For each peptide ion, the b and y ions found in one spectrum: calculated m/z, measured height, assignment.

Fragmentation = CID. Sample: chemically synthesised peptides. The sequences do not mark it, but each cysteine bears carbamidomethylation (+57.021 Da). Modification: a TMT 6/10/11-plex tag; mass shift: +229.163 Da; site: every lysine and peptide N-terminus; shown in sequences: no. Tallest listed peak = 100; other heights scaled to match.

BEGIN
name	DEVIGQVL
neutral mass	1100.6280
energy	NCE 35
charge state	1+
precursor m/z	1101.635
Mass  Rel. Int.  Ion
970.541  100.0  b(7)
871.472  94.0  b(6)
686.392  42.0  b(4)
573.308  37.0  b(3)
474.240  24.0  b(2)
743.414  18.0  b(5)
345.197  7.0  b(1)
END

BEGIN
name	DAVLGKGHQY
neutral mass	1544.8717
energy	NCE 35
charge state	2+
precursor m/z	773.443
Mass  Rel. Int.  Ion
682.906  100.0  b(9) 2+
618.877  67.0  b(8) 2+
918.500  60.0  y(6)
515.303  53.0  b(3)
1031.583  49.0  y(7)
628.387  46.0  b(4)
345.197  41.0  b(1)
1201.689  35.0  y(9)
416.234  33.0  b(2)
1042.666  18.0  b(6)
521.837  17.0  b(6) 2+
1130.652  14.0  y(8)
550.347  13.0  b(7) 2+
1099.688  12.0  b(7)
516.295  11.0  y(7) 2+
685.408  11.0  b(5)
601.348  10.0  y(9) 2+
861.478  10.0  y(5)
504.220  6.0  y(4)
1236.746  6.0  b(8)
447.199  4.0  y(3)
310.140  2.0  y(2)
565.830  2.0  y(8) 2+
459.753  1.0  y(6) 2+
END

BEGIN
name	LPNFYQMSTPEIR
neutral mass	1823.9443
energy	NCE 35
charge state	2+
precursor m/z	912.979
Mass  Rel. Int.  Ion
1482.705  100.0  y(12)
343.254  32.0  b(1)
1124.541  12.0  y(9)
1537.756  11.0  b(11)
833.419  10.0  y(7)
961.477  9.0  y(8)
702.378  8.0  y(6)
1311.661  8.0  b(9)
288.203  7.0  y(2)
992.540  7.0  b(6)
514.298  6.0  y(4)
701.418  6.0  b(4)
1123.581  6.0  b(7)
1271.609  6.0  y(10)
741.856  5.0  y(12) 2+
864.482  5.0  b(5)
1650.840  5.0  b(12)
1210.613  4.0  b(8)
554.350  2.0  b(3)
615.346  2.0  y(5)
1385.652  2.0  y(11)
END

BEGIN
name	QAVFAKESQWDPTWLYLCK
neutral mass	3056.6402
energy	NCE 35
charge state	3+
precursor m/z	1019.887
Mass  Rel. Int.  Ion
874.972  100.0  b(11) 2+
1309.718  56.0  y(8)
925.538  22.0  y(5)
812.454  16.0  y(4)
977.982  13.0  y(13) 2+
724.419  12.0  b(9) 2+
974.022  11.0  b(13) 2+
817.459  10.0  b(10) 2+
1265.664  10.0  y(16) 2+
1341.693  10.0  b(18) 2+
1350.717  10.0  y(18) 2+
376.276  9.0  y(1)
536.306  8.0  y(2)
616.874  8.0  b(7) 2+
649.390  8.0  y(3)
675.403  8.0  b(4)
1123.604  8.0  b(15) 2+
1067.062  7.0  b(14) 2+
1111.617  7.0  y(6)
923.499  6.0  b(12) 2+
1205.136  6.0  b(16) 2+
1261.678  6.0  b(17) 2+
1315.198  6.0  y(17) 2+
1424.745  6.0  y(9)
1748.937  6.0  b(11)
528.334  5.0  b(3)
660.390  5.0  b(8) 2+
746.440  5.0  b(5)
358.229  4.0  b(1)
913.461  4.0  y(12) 2+
1156.611  4.0  y(14) 2+
1192.130  4.0  y(15) 2+
1610.824  4.0  y(10)
429.266  3.0  b(2)
805.916  3.0  y(10) 2+
869.945  3.0  y(11) 2+
1103.698  3.0  b(6)
1212.665  3.0  y(7)
1232.740  3.0  b(7)
1319.772  3.0  b(8)
1447.831  3.0  b(9)
552.352  2.0  b(6) 2+
655.362  2.0  y(8) 2+
1825.914  2.0  y(12)
556.312  1.0  y(6) 2+
606.836  1.0  y(7) 2+
712.876  1.0  y(9) 2+
1633.910  1.0  b(10)
1738.882  1.0  y(11)
END

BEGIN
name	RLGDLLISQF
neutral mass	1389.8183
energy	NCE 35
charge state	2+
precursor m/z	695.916
Mass  Rel. Int.  Ion
613.377  100.0  b(9) 2+
671.404  55.0  b(4)
1010.656  39.0  b(7)
897.572  29.0  b(6)
505.832  23.0  b(7) 2+
549.348  21.0  b(8) 2+
449.290  20.0  b(6) 2+
1097.688  12.0  b(8)
784.488  10.0  b(5)
392.748  8.0  b(5) 2+
381.177  6.0  y(3)
720.429  6.0  y(6)
386.271  5.0  b(1)
294.145  4.0  y(2)
494.261  4.0  y(4)
556.377  4.0  b(3)
499.355  2.0  b(2)
607.345  2.0  y(5)
1225.747  2.0  b(9)
END

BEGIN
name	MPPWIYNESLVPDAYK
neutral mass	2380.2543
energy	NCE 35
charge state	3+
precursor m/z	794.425
Mass  Rel. Int.  Ion
822.456  100.0  y(5)
411.732  11.2  y(5) 2+
921.524  10.1  y(6)
376.276  6.7  y(1)
764.398  6.7  y(11) 2+
539.339  5.6  y(2)
741.396  5.6  b(4)
610.376  3.4  y(3)
820.940  3.4  y(12) 2+
854.480  3.4  b(5)
1559.813  3.4  b(11)
361.211  2.2  b(1)
461.266  2.2  y(6) 2+
682.867  2.2  y(10) 2+
725.403  1.1  y(4)
1034.608  1.1  y(7)
END

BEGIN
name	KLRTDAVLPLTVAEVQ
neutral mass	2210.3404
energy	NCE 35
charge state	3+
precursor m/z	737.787
Mass  Rel. Int.  Ion
983.609  100.0  b(14) 2+
1033.143  64.3  b(15) 2+
883.569  33.9  b(12) 2+
919.087  28.6  b(13) 2+
834.035  21.4  b(11) 2+
783.511  12.5  b(10) 2+
536.848  5.4  b(5) 2+
621.900  5.4  b(7) 2+
856.477  5.4  y(8)
246.145  3.6  y(2)
446.225  1.8  y(4)
END

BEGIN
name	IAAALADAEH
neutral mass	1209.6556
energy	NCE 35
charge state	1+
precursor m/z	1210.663
Mass  Rel. Int.  Ion
1055.593  100.0  b(9)
855.514  82.0  b(7)
926.551  39.0  b(8)
669.450  28.0  b(5)
556.366  26.0  b(4)
740.487  24.0  b(6)
485.328  13.0  b(3)
414.291  8.0  b(2)
868.416  8.0  y(9)
726.342  3.0  y(7)
797.379  3.0  y(8)
655.305  2.0  y(6)
343.254  1.0  b(1)
END

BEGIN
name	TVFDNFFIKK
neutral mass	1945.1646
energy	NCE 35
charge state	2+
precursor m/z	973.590
Mass  Rel. Int.  Ion
692.382  100.0  b(4)
1254.797  88.0  y(6)
733.534  44.0  y(2)
627.902  40.0  y(6) 2+
785.955  26.0  b(9) 2+
993.686  23.0  y(4)
1100.561  23.0  b(7)
846.618  20.0  y(3)
1516.893  20.0  y(8)
1213.646  19.0  b(8)
376.276  15.0  y(1)
430.286  15.0  b(2)
806.425  15.0  b(5)
808.484  15.0  y(9) 2+
1369.824  15.0  y(7)
953.493  14.0  b(6)
1140.755  14.0  y(5)
331.218  11.0  b(1)
577.355  11.0  b(3)
1570.903  11.0  b(9)
1615.961  10.0  y(9)
570.881  5.0  y(5) 2+
685.416  4.0  y(7) 2+
758.950  3.0  y(8) 2+
END

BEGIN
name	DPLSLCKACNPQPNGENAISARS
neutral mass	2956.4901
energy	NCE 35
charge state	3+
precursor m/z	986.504
Mass  Rel. Int.  Ion
1307.157  100.0  y(22) 2+
809.428  86.0  b(10) 2+
921.984  77.0  b(12) 2+
1115.544  70.0  y(11)
1340.655  37.0  y(13)
345.197  29.0  b(1)
752.407  18.0  b(9) 2+
718.384  13.0  y(7)
636.873  11.0  b(7) 2+
672.391  11.0  b(8) 2+
1120.564  11.0  b(16) 2+
1202.089  11.0  y(20) 2+
904.448  10.0  y(9)
1269.646  10.0  b(19) 2+
1027.532  9.0  b(14) 2+
970.510  8.0  b(13) 2+
857.955  7.0  b(11) 2+
1617.849  7.0  b(10)
420.220  6.0  y(4)
755.450  6.0  b(5)
915.481  6.0  b(6)
1158.573  6.0  y(19) 2+
1177.585  6.0  b(17) 2+
1454.698  6.0  y(14)
642.366  5.0  b(4)
843.387  5.0  y(16) 2+
1018.491  5.0  y(10)
1022.016  5.0  y(17) 2+
1213.104  5.0  b(18) 2+
1614.729  5.0  y(15)
555.334  4.0  b(3)
1056.042  4.0  b(15) 2+
1102.031  4.0  y(18) 2+
1343.776  4.0  b(8)
1685.766  4.0  y(16)
533.304  3.0  y(5)
604.341  3.0  y(6)
670.831  3.0  y(13) 2+
727.853  3.0  y(14) 2+
847.427  3.0  y(8)
1243.603  3.0  y(12)
1272.739  3.0  b(7)
1348.680  3.0  b(21) 2+
558.276  2.0  y(11) 2+
807.868  2.0  y(15) 2+
1258.631  2.0  y(21) 2+
1503.806  2.0  b(9)
1842.961  2.0  b(12)
333.188  1.0  y(3)
442.250  1.0  b(2)
1313.162  1.0  b(20) 2+
END

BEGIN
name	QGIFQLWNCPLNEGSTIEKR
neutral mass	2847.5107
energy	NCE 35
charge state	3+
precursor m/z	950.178
Mass  Rel. Int.  Ion
1161.099  100.0  y(17) 2+
916.545  95.5  b(6)
1246.152  80.6  y(19) 2+
873.954  62.7  y(13) 2+
1337.707  56.7  b(19) 2+
1376.698  55.2  b(9)
510.306  49.2  y(7) 2+
803.461  47.8  b(5)
816.932  44.8  y(12) 2+
966.994  44.8  y(14) 2+
1472.827  44.8  y(11)
1019.605  37.3  y(7)
1087.565  37.3  y(16) 2+
1023.536  35.8  y(15) 2+
1216.668  35.8  b(8)
1217.641  35.8  y(18) 2+
528.334  32.8  b(3)
1473.751  29.9  b(10)
631.849  28.4  y(9) 2+
675.403  28.4  b(4)
1102.625  23.9  b(7)
415.250  22.4  b(2)
532.377  20.9  y(2)
1262.690  20.9  y(9)
1829.921  19.4  b(13)
358.229  16.4  b(1)
875.551  16.4  y(5)
1746.901  16.4  y(13)
774.503  10.4  y(4)
1148.647  10.4  y(8)
1632.858  10.4  y(12)
1586.835  9.0  b(11)
266.692  7.5  y(2) 2+
574.827  7.5  y(8) 2+
1700.878  7.5  b(12)
962.583  6.0  y(6)
1375.774  6.0  y(10)
1932.980  6.0  y(14)
481.795  4.5  y(6) 2+
331.213  3.0  y(3) 2+
661.419  3.0  y(3)
387.755  1.5  y(4) 2+
END

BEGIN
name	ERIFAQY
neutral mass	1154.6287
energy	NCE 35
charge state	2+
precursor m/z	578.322
Mass  Rel. Int.  Ion
487.785  100.0  b(6) 2+
423.755  15.0  b(5) 2+
846.503  11.0  b(5)
388.237  9.0  b(4) 2+
797.430  7.0  y(6)
974.562  7.0  b(6)
359.213  5.0  b(1)
515.314  5.0  b(2)
775.466  5.0  b(4)
182.081  3.0  y(1)
628.398  3.0  b(3)
310.140  2.0  y(2)
528.245  2.0  y(4)
381.177  1.0  y(3)
END